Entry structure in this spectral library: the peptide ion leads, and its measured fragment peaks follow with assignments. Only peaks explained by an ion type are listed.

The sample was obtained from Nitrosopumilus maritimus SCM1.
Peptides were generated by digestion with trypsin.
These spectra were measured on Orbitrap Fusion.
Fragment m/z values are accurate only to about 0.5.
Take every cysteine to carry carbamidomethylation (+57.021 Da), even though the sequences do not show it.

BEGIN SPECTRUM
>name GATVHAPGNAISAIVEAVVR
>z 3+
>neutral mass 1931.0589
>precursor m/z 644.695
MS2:
943.59 , 100 "y9"
672.46 , 87 "y6"
876.47 , 60 "b10"
573.40 , 47 "y5"
944.55 , 43 "y9 M+1"
785.49 , 34 "y7"
877.47 , 28 "b10 M+1"
444.33 , 25 "y4"
856.58 , 25 "y8"
438.77 , 23 "b10++"
537.31 , 22 "b6"
175.13 , 19 "y1"
786.56 , 18 "y7 M+1"
274.16 , 14 "y2"
805.39 , 13 "b9"
565.33 , 13 "b13-H2O++"
638.93 , 12 "precursor-H2O+++"
230.16 , 11 "b3"
495.33 , 10 "b11++"
373.35 , 10 "y3"
509.28 , 10 "a6"
989.51 , 10 "b11"
538.82 , 10 "b12++"
1147.64 , 8 "b13"
858.54 , 8 "b10-H2O"
403.21 , 8 "b9++"
445.37 , 7 "y4 M+1"
END SPECTRUM
How sure: very strong

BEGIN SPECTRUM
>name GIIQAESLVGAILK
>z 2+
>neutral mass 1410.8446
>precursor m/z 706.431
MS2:
1000.65 , 100 "y10"
929.58 , 63 "y9"
242.10 , 46 "y2-H2O"
1001.59 , 44 "y10 M+1"
501.37 , 44 "y5"
1128.69 , 39 "y11"
800.53 , 37 "y8"
1111.67 , 33 "y11-NH3"
284.16 , 31 "b3"
1129.71 , 30 "y11 M+1"
129.09 , 29 "y1-H2O"
171.06 , 28 "b2"
143.12 , 25 "a2"
600.50 , 24 "y6"
373.20 , 19 "y3"
147.10 , 16 "y1"
260.20 , 14 "y2"
502.26 , 12 "y5 M+1"
END SPECTRUM
How sure: very strong